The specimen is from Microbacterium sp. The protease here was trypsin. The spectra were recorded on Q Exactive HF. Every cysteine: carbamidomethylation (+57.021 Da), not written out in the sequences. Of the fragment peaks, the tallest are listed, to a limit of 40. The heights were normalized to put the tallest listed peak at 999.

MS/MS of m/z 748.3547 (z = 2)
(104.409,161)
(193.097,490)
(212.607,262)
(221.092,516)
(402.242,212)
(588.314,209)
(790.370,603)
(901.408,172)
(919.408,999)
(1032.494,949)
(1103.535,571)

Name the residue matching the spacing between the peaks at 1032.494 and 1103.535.
Gap of 71.041 observed, consistent with residue mass 71.037 for alanine (A).

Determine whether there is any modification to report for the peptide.
No, none.

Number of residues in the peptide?
Residue count: 14.

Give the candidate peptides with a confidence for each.
GYATALESDADVQR (prob. 0.99)

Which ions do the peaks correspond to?
402.242 = y3; 588.314 = y5; 790.370 = y7; 919.408 = y8; 1032.494 = y9; 1103.535 = y10; 221.092 = b2; 901.408 = y8-H2O; 193.097 = a2

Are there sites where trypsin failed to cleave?
Zero.

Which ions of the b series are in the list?
b2.

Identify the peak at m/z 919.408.
You are looking at y8 at m/z 919.408, which corresponds to the last 8 residues (ESDADVQR), charge 1+.